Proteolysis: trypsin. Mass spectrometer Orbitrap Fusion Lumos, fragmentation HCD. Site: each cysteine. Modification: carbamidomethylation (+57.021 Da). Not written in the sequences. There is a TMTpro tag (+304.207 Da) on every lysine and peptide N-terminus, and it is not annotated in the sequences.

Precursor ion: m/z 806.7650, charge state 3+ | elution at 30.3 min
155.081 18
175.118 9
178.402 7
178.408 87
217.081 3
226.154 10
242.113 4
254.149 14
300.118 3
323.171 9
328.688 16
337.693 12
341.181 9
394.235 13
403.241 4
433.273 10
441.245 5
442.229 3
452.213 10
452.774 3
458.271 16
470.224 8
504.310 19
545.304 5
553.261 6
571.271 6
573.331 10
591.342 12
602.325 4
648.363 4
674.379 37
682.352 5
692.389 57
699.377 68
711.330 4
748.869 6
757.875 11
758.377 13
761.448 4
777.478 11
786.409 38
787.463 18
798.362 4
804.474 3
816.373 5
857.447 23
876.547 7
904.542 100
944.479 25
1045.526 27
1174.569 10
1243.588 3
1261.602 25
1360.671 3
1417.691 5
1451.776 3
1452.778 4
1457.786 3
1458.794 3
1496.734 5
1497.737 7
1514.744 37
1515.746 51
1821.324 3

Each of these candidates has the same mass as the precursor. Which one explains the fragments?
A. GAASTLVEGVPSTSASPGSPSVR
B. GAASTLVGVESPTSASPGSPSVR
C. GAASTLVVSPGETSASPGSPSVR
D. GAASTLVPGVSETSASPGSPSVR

Best fit: D
Counting the matched b and y ions gives 16 for A, 16 for B, 17 for C and 20 for D.

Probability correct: 0.99
Annotation: PG internal (155.08); y1 (175.12); SE internal (217.08); SPG internal (242.11); VPG internal (254.15); PGVS internal (341.18); b2 (433.27); y4-NH3 (441.25); y4 (458.27); PGVSE internal (470.22); b3 (504.31); y5 (545.30); PGVSET internal (571.27); b4-H2O (573.33); b4 (591.34); y6 (602.33); b5-H2O (674.38); y7-NH3 (682.35); b5 (692.39); y7 (699.38); y16-H2O^2 (748.87); y16^2 (757.88); y16^2 13C (758.38); y8 (786.41); b6-H2O (787.46); y9 (857.45); a7 (876.55); b7 (904.54); y10 (944.48); y11 (1045.53); y12 (1174.57); y13-H2O (1243.59); y13 (1261.60); y14 (1360.67); y15 (1417.69); y16-H2O (1496.73); y16-H2O 13C (1497.74); y16 (1514.74); y16 13C (1515.75)